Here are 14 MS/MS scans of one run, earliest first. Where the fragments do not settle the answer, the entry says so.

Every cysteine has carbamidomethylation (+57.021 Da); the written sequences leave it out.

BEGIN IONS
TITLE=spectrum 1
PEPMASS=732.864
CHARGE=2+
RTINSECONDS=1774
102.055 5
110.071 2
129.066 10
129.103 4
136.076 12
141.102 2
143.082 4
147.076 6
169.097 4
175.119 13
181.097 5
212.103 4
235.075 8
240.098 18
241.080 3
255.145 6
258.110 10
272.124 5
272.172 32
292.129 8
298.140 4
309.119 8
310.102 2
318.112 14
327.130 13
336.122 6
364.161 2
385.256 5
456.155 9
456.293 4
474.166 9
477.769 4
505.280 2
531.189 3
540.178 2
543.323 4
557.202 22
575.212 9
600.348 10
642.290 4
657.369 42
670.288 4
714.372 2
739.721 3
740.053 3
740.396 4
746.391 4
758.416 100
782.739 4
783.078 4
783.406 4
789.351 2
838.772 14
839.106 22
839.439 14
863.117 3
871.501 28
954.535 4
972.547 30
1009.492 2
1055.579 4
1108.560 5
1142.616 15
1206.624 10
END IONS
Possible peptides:
* EQSM(+15.99)TITGGSALPR with an M+1 precursor, probability 99%
Molecular formula: C59H102N18O23S
Taxon: Frankia alni
Precursor neutral mass: 1463.713 Da (M+1 peak)
Peak assignments: 758.42: y8 | 657.37: y7 | 272.17: y2 | 972.55: y10 | 871.50: y9 | 240.10: b2-H2O | 1142.62: y12-CH4SO | 318.11: SM(+15.99)T-H2O internal | 327.13: b3-H2O | 175.12: y1 | 600.35: y6 | 1206.62: y12 | 258.11: b2 | 575.21: b5-H2O | 474.17: b4-H2O | 235.08: SM(+15.99) internal | 336.12: SM(+15.99)T internal | 255.15: y2-NH3 | 102.06: a1 | 385.26: y3 | 954.54: y10-H2O | 456.29: y4 | 1055.58: y11-CH4SO | 543.32: y5 | 477.77: y10-H2O++ | 241.08: b2-NH3 | 789.35: b7-H2O

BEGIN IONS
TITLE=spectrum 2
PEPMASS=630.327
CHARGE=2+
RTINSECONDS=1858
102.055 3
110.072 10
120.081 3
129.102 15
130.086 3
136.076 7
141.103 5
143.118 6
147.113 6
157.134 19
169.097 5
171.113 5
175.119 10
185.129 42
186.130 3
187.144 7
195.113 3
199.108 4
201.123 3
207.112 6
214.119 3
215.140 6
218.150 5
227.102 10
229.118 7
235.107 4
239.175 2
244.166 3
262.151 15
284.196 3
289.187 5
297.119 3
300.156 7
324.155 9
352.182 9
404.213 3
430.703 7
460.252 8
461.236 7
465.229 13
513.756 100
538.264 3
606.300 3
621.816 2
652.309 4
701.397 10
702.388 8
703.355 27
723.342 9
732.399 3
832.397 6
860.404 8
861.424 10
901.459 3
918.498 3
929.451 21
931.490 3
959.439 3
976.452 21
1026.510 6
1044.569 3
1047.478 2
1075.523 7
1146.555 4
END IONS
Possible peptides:
* IAVN(+0.98)CAGIGNAAK, probability 90%
* IAVNCAGIGN(+0.98)AAK, probability 10%
The peaks do not settle the modification site.
Molecular formula: C52H90N16O18S
Taxon: Frankia alni
Precursor neutral mass: 1258.639 Da
Peak assignments (top candidate): 185.13: b2 | 976.45: y10 | 157.13: a2 | 129.10: y1-H2O | 861.42: y9 | 701.40: y8 | 460.25: y5 | 1075.52: y11 | 147.11: y1 | 218.15: y2 | 289.19: y3 | 1146.56: y12 | 538.26: y11++ | 201.12: y2-NH3 | 130.09: y1-NH3 | 186.13: b2 iso1 | 284.20: b3 | 621.82: prec-NH3++

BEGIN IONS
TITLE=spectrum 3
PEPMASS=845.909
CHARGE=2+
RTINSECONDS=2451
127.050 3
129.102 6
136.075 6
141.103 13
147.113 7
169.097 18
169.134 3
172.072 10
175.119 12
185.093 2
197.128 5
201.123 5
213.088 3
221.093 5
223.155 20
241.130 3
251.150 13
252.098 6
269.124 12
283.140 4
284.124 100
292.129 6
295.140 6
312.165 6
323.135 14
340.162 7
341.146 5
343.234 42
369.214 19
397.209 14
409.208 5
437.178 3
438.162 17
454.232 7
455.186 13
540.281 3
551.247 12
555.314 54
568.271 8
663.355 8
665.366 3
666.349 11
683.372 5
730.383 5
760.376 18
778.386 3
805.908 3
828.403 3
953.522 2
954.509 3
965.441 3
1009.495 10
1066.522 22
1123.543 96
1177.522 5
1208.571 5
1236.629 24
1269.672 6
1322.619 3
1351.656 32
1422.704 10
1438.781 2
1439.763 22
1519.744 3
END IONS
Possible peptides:
* GNPADIGGYYQPDPVK, probability 99%
Molecular formula: C76H111N19O25
Taxon: Frankia alni
Precursor neutral mass: 1689.803 Da
Peak assignments: 284.12: PAD internal | 1123.54: y10 | 555.31: y5 | 343.23: y3 | 1351.66: y12 | 1236.63: y11 | 1066.52: y9 | 169.10: PA internal | 760.38: y14++ | 438.16: b5-NH3 | 397.21: PADI internal | 323.14: b4-NH3 | 141.10: PA-CO internal | 455.19: b5 | 269.12: b3 | 551.25: b6-NH3 | 666.35: y6-NH3 | 1009.50: y8 | 1422.70: y13 | 172.07: b2 | 568.27: b6 | 454.23: PADIG internal | 147.11: y1 | 340.16: b4 | 292.13: YQ internal | 312.17: a4 | 252.10: b3-NH3 | 136.08: Y immonium | 129.10: y1-H2O | 409.21: PDPV internal | 197.13: PV internal | 683.37: y6 | 341.15: QPD internal | 221.09: GY internal | 283.14: NPA internal | 241.13: a3 | 169.13: PV-CO internal | 213.09: PD internal | 665.37: y6-H2O | 540.28: a6 | 1519.74: y14 | 437.18: b5-H2O | 185.09: PD-CO internal

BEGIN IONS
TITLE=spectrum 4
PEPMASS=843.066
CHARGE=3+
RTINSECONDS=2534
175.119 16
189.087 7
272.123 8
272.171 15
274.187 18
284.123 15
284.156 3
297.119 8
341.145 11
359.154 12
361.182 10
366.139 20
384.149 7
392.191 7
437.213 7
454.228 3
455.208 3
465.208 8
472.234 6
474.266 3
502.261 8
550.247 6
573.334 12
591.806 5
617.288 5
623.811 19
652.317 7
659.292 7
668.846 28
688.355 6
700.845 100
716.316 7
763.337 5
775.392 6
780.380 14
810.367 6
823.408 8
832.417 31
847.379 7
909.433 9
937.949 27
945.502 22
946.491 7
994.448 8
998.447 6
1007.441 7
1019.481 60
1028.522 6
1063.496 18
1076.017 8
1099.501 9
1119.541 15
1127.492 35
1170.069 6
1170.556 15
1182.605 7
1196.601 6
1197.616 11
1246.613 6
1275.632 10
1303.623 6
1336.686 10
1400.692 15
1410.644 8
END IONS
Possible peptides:
* AM(+15.99)VHGFGQPGEPGPGM(+15.99)LGSDVIGER, probability 65%
Precursor neutral mass: 2526.176 Da
Peak assignments: 700.85: y14++ | 1127.49: b11 | 832.42: y8 | 668.85: y14-CH4SO++ | 945.50: y9 | 623.81: y12++ | 1063.50: b11-CH4SO | 175.12: y1 | 284.12: PGE internal | 1400.69: y14 | 780.38: b8-CH4SO | 573.33: y5 | 359.15: GSDV internal | 341.15: GEPG internal | 1336.69: y14-CH4SO | 361.18: y3 | 1099.50: a11 | 652.32: y13++ | 1182.61: y12-CH4SO | 659.29: b6 | 716.32: b7 | 775.39: y7 | 998.45: b10 | 1246.61: y12 | 1303.62: y13 | 688.36: y6 | 591.81: y12-CH4SO++ | 455.21: b4 | 474.27: y4

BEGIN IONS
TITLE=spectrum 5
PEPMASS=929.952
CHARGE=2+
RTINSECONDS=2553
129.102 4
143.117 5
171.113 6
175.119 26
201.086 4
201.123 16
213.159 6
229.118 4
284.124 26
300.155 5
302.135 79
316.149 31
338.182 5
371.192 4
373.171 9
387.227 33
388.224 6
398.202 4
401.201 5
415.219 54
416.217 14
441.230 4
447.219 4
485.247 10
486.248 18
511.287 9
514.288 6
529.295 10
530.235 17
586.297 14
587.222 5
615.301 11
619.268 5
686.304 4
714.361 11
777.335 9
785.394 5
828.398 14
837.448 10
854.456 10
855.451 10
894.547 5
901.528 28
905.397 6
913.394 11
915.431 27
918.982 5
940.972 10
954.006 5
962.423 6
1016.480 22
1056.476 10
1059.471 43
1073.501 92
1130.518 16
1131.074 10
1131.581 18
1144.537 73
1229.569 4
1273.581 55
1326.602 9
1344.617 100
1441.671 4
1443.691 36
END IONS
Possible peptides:
* VSDIVAEAGTSNQTFYR with an M+1 precursor, probability 99%
Molecular formula: C80H124N22O29
Taxon: Frankia alni
Precursor neutral mass: 1857.889 Da (M+1 peak)
Peak assignments: 1344.62: y12 | 1073.50: y9 | 302.14: b3 | 1273.58: y11 | 415.22: b4 | 1443.69: y13 | 316.15: SDI internal | 915.43: y7 | 175.12: y1 | 284.12: b3-H2O | 1016.48: y8 | 201.12: DI-CO internal | 828.40: y6 | 586.30: y4 | 714.36: b7 | 485.25: y3 | 1056.48: y9-NH3 | 1326.60: y12-H2O | 213.16: IV internal | 171.11: VA internal | 514.29: b5 | 338.18: y2 | 143.12: VA-CO internal | 300.16: VAE internal | 201.09: AE internal | 371.19: VAEA internal | 229.12: DI internal

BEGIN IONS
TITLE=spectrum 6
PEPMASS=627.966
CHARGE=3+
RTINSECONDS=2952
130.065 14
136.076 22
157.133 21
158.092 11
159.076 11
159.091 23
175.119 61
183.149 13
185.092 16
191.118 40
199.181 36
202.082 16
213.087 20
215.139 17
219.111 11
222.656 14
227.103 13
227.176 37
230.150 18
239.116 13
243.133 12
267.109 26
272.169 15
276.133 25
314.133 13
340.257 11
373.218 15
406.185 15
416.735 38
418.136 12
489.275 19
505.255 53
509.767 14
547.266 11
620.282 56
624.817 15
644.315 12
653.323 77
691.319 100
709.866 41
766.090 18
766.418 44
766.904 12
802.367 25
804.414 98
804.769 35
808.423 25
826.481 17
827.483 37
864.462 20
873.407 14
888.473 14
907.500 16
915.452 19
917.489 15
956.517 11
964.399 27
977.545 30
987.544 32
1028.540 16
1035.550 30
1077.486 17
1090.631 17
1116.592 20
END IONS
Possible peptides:
* TKWMCEQILADVCAR with an M+1 precursor, probability 99%
Molecular formula: C79H129N23O24S3
Taxon: Frankia alni
Precursor neutral mass: 1880.876 Da (M+1 peak)
Peak assignments: 691.32: y6 | 175.12: y1 | 620.28: y5 | 505.26: y4 | 964.40: b7 | 159.09: W immonium | 230.15: b2 | 1077.49: b8 | 917.49: y8 | 406.19: y3 | 418.14: CEQ internal | 158.09: y1-NH3 | 547.27: b4

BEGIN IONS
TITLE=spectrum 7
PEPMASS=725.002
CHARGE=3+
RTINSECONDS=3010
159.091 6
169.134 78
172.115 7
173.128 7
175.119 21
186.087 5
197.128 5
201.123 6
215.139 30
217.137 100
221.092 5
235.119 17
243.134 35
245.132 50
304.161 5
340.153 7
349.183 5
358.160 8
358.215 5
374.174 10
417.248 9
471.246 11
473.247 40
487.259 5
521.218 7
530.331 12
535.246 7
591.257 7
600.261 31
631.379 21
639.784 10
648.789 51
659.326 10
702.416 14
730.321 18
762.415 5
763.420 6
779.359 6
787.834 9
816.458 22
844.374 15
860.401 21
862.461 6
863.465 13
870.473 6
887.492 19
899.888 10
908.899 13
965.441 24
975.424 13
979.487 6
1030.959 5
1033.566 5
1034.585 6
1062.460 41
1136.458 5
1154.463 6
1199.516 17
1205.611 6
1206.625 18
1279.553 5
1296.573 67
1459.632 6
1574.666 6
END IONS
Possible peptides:
* YGLQTMCEGGGMANATIIER with an M+1 precursor, probability 90%
Molecular formula: C89H146N26O31S3
Taxon: Frankia alni
Precursor neutral mass: 2171.984 Da (M+1 peak)
Peak assignments: 816.46: y7 | 175.12: y1 | 631.38: y5 | 887.49: y8 | 702.42: y6 | 530.33: y4 | 417.25: y3 | 870.47: y8-NH3 | 1154.46: b11 | 1136.46: b11-H2O | 304.16: y2 | 221.09: b2

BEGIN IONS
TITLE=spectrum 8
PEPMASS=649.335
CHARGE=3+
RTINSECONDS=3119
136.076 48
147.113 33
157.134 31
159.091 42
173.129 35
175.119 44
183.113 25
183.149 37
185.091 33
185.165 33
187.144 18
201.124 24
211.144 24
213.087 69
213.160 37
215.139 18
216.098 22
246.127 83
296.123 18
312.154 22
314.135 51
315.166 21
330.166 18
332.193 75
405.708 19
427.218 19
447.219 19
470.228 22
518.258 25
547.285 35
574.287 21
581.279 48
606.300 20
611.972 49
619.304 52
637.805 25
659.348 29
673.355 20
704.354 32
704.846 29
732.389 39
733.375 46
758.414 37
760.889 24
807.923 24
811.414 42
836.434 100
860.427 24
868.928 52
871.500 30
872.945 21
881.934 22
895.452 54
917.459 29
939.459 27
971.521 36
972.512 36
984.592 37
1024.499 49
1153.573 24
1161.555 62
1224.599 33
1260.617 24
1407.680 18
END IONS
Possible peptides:
* LSAGALAHAATFTWAETAR with an M+1 precursor, probability 90%
Molecular formula: C87H133N25O26
Taxon: Frankia alni
Precursor neutral mass: 1944.983 Da (M+1 peak)
Peak assignments: 175.12: y1 | 159.09: W immonium | 547.29: y5 | 173.13: a2 | 1224.60: y11 | 183.11: b2-H2O | 1153.57: y10 | 201.12: b2 | 872.95: y17++

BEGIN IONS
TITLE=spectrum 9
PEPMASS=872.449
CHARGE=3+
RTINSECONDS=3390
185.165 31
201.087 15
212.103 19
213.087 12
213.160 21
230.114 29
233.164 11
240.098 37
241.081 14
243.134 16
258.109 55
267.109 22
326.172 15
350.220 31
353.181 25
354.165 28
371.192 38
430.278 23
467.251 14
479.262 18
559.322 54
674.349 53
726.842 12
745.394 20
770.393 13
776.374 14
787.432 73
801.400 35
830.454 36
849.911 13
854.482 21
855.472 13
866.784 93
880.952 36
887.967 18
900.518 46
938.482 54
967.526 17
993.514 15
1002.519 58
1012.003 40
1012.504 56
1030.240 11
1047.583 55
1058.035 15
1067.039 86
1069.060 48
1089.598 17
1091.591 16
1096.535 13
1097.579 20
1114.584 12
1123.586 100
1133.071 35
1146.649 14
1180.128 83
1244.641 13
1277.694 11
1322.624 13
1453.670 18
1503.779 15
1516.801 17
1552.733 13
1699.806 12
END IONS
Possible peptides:
* VLHELFDGVDQAVIDRITEGTMR with an M+1 precursor, probability 90%
Molecular formula: C113H184N32O37S
Taxon: Frankia alni
Precursor neutral mass: 2614.325 Da (M+1 peak)
Peak assignments: 1012.50: y18++ iso1 | 1012.00: y18++ | 880.95: y16++ | 1133.07: y20++ | 801.40: y21+++ | 350.22: b3 | 185.17: a2 | 213.16: b2 | 745.39: y13++ | 479.26: b4

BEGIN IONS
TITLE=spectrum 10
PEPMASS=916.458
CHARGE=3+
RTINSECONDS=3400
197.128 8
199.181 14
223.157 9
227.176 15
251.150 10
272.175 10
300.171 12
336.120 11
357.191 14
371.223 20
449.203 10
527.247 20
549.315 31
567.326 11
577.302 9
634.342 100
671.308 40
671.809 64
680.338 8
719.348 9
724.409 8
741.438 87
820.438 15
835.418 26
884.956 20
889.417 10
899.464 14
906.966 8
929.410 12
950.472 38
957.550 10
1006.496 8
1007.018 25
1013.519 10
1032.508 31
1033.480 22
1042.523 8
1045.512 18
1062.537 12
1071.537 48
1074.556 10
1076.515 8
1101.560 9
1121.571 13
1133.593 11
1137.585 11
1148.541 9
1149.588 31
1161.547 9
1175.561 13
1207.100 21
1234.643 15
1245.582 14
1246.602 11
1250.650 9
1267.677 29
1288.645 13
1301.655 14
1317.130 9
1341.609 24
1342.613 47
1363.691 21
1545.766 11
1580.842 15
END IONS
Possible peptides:
* LGYDGVEIMVWTDPVSQDPEALRR with an M+1 precursor, probability 90%
Molecular formula: C121H188N32O39S
Taxon: Frankia alni
Precursor neutral mass: 2746.352 Da (M+1 peak)
Peak assignments: 634.34: y11++ | 741.44: y6 | 950.47: y16++ | 1149.59: y20++ | 1267.68: y11 | 835.42: y14++ | 1007.02: y17++ | 1207.10: y21++ | 371.22: y6++ | 527.25: PVSQD internal | 884.96: y15++ | 1245.58: b11-H2O | 1288.65: y22++ | 1062.54: y18-H2O++ | 567.33: PEALR internal | 336.12: GYD internal | 449.20: b4 | 1250.65: y11-NH3 | 1317.13: y23++ | 577.30: y10-NH3++ | 197.13: PV internal | 724.41: y6-NH3

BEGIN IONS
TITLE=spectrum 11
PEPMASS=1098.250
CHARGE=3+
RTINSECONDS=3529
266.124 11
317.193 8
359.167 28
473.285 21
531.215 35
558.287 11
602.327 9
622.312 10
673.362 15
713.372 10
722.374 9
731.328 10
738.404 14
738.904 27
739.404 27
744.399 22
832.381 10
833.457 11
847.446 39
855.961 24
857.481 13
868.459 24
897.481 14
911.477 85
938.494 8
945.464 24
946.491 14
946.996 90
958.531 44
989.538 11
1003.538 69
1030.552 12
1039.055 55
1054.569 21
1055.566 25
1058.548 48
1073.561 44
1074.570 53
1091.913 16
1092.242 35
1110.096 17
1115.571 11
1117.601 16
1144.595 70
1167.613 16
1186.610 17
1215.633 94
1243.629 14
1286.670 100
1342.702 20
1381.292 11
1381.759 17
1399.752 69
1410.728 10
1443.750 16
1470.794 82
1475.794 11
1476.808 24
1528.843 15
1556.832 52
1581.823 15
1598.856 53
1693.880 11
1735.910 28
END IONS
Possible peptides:
* RSDGDTVTLIGAGVTLHQALAAADTLAAEGVAAR with an M+1 precursor, probability 99%
Molecular formula: C139H235N43O49
Taxon: Frankia alni
Precursor neutral mass: 3291.728 Da (M+1 peak)
Peak assignments: 1286.67: y14 | 1215.63: y13 | 947.00: b19++ | 911.48: b18++ | 1470.79: y16 | 1144.60: y12 | 1399.75: y15 | 1003.54: b20++ | 1039.06: b21++ | 1598.86: y17 | 1074.57: b22++ | 1556.83: b16 | 1058.55: b10 | 958.53: y10 | 1073.56: y11 | 847.45: b17++ | 531.22: b5 | 1092.24: prec-NH3+++ | 359.17: b3 | 1735.91: y18 | 868.46: y18++ | 945.46: b9 | 744.40: y8 | 473.29: y5 | 1342.70: b14 | 1186.61: b12 | 1110.10: b23++ | 1117.60: y24++ | 1167.61: b24++ | 1443.75: b15 | 1091.91: prec-H2O+++ | 1528.84: a16 | 673.36: y7 | 1581.82: y17-NH3 | 1243.63: b13 | 857.48: y9 | 1030.55: b21-NH3++ | 1115.57: b11 | 1693.88: b17 | 266.12: HQ internal | 558.29: b11++ | 832.38: b8 | 713.37: b15-H2O++ | 622.31: b13++ | 731.33: b7 | 722.37: b15++ | 602.33: y6 | 317.19: y3

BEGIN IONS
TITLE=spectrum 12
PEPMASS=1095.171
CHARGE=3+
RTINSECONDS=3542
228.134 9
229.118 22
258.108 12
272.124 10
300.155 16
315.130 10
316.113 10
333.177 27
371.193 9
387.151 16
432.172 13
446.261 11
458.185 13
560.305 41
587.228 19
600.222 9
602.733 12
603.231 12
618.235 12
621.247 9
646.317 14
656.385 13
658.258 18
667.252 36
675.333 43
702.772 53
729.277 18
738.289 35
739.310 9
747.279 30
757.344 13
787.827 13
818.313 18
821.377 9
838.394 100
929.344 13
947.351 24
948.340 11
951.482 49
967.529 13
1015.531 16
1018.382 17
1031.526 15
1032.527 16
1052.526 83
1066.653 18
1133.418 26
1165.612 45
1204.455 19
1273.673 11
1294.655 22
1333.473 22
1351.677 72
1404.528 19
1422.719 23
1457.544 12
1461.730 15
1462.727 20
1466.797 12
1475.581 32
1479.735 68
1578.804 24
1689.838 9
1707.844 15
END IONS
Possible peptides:
* SSAGEDAEAEADAEAAVEVGAGELTIYDNLDAK with an M+2 precursor, probability 99%
Molecular formula: C136H213N35O59
Taxon: Frankia alni
Precursor neutral mass: 3282.491 Da (M+2 peak)
Peak assignments: 838.39: y7 | 1052.53: y9 | 1351.68: y12 | 1479.74: y14 | 951.48: y8 | 1165.61: y10 | 675.33: y6 | 560.31: y5 | 1475.58: b16 | 747.28: b8 | 333.18: y3 | 1133.42: b12 | 947.35: b10 | 1578.80: y15 | 1422.72: y13 | 1294.66: y11 | 229.12: VE internal | 1462.73: y14-H2O iso1 | 1404.53: b15 | 1204.46: b13 | 818.31: b9 | 729.28: b8-H2O | 387.15: DAEA internal | 300.16: AVE internal | 1461.73: y14-H2O | 1707.84: y16 | 432.17: b5 | 458.19: DNLD internal | 929.34: b10-H2O | 618.24: b7 | 258.11: AGE internal | 446.26: y4 | 316.11: EDA internal | 315.13: GAGE internal | 272.12: AEA internal | 1689.84: y16-H2O | 228.13: NL internal | 371.19: EAAV internal | 600.22: b7-H2O | 821.38: y7-NH3

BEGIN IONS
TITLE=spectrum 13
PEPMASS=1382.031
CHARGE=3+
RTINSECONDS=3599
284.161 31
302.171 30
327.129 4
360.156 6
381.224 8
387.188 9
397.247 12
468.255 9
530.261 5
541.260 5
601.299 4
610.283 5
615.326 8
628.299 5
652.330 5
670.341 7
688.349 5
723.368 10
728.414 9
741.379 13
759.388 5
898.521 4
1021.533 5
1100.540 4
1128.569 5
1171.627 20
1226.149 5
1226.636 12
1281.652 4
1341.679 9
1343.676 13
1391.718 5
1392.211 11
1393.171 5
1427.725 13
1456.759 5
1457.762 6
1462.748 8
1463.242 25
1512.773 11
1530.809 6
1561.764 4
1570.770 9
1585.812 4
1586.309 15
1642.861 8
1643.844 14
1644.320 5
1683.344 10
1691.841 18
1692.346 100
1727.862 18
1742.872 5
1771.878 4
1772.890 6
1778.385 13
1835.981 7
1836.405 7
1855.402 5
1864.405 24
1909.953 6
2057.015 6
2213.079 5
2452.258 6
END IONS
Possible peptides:
* SLTIGDTAPDFVAATTEGPIKFHEWIGDSWAVLFSHPK with an M+3 precursor, probability 90%
Molecular formula: C193H282N46O56
Taxon: Frankia alni
Precursor neutral mass: 4143.071 Da (M+3 peak)
Peak assignments: 1692.35: y30++ iso1 | 284.16: b3-H2O | 302.17: b3 | 1463.24: y26++ iso1 | 1171.63: y10 | 1691.84: y30++ | 1586.31: y28++ iso1 | 1343.68: y12 | 741.38: b8-H2O | 397.25: b4-H2O | 1392.21: y24++ iso1 | 1683.34: y30-NH3++ | 728.41: y6 | 387.19: TIGD internal | 1341.68: b14-H2O | 468.26: y4 | 1462.75: y26++ | 615.33: y5 | 1642.86: y14 | 381.22: y3 | 670.34: b7-H2O | 1457.76: y13 iso1 | 1772.89: y15 iso1 | 360.16: PDF internal | 688.35: b7 | 1456.76: y13 | 1226.15: y21++ | 1855.40: y34-NH3++ | 759.39: b8 | 1391.72: y24++ | 530.26: PDFVA internal | 601.30: PDFVAA internal | 1585.81: y28++ | 1100.54: b11-H2O | 1281.65: y22-H2O++ | 1561.76: b16 | 898.52: y8 | 1771.88: y15

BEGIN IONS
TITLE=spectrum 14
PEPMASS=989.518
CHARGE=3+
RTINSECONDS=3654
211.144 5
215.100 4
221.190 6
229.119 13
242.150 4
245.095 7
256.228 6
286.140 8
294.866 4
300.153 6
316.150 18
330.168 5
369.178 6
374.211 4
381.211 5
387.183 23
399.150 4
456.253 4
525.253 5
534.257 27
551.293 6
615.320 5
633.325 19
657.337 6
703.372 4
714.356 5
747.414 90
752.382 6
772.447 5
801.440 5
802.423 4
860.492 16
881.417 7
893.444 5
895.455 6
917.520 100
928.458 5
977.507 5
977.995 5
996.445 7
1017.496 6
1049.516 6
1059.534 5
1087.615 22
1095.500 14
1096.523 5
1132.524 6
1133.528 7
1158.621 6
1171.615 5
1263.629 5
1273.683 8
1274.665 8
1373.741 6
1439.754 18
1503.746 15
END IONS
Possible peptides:
* SDLAFVDDSSILTDIVDAVAGLPVFGTAR with an M+2 precursor, probability 90%
Molecular formula: C132H210N32O45
Taxon: Frankia alni
Precursor neutral mass: 2965.532 Da (M+2 peak)
Peak assignments: 917.52: y9 | 747.41: y7 | 534.26: b5 | 387.18: b4 | 1087.62: y11 | 633.33: b6 | 316.15: b3 | 860.49: y8 | 229.12: DL internal | 1273.68: y13 | 286.14: VDA internal | 1133.53: b11-H2O iso1 | 1132.52: b11-H2O | 369.18: b4-H2O | 300.15: DLA internal | 551.29: y5 | 330.17: LTD internal | 615.32: b6-H2O | 211.14: LP internal | 374.21: y7++ | 242.15: AVA internal

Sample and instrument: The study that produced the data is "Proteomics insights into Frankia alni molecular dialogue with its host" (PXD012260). This one is from Frankia alni ACN14a. Experimental condition: strain: ACN14a. Proteolytic enzyme: trypsin. These spectra were measured on Q Exactive.